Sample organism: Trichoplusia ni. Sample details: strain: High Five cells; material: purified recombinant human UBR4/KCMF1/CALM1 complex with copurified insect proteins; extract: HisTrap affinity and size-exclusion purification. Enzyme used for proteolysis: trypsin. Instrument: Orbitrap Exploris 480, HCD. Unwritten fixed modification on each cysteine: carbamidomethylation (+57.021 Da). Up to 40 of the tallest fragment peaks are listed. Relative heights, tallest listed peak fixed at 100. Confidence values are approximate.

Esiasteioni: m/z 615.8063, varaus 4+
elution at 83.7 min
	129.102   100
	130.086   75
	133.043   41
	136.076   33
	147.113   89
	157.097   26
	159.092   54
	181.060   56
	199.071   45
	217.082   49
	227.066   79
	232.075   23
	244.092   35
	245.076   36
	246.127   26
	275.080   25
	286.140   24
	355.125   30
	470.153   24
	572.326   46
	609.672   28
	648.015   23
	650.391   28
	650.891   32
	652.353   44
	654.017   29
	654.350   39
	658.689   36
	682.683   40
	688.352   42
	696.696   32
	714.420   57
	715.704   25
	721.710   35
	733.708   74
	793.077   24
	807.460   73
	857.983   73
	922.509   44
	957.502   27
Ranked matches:
1) EDQDEETWQLVARSREELVK 90%
PTMs: none | Formula: C104H166N30O39 | Mass error: +1.3 ppm | Species: Trichoplusia ni | Observed mass: 2459.196 Da | Order not shown by the fragments: E1-D2, D4-E5, L10-V19
Assigned peaks:
	129.102   100 y1-H2O
	130.086   75 y1-NH3
	133.043   41 ?
	136.076   33 ?
	147.113   89 y1
	157.097   26 ?
	159.092   54 imm(W)
	181.060   56 ?
	199.071   45 ?
	217.082   49 a2
	227.066   79 b2-H2O
	232.075   23 ?
	244.092   35 int(DQ)
	245.076   36 b2
	246.127   26 ?
	275.080   25 ?
	286.140   24 ?
	355.125   30 b3-H2O
	470.153   24 b4-H2O
	572.326   46 y14+++
	609.672   28 ?
	648.015   23 ?
	650.391   28 y11++
	650.891   32 y11++ iso1
	652.353   44 ?
	654.017   29 ?
	654.350   39 ?
	658.689   36 ?
	682.683   40 ?
	688.352   42 ?
	696.696   32 y17+++
	714.420   57 y12++
	715.704   25 ?
	721.710   35 ?
	733.708   74 ?
	793.077   24 ?
	807.460   73 y13++
	857.983   73 y14++
	922.509   44 y15++
	957.502   27 ?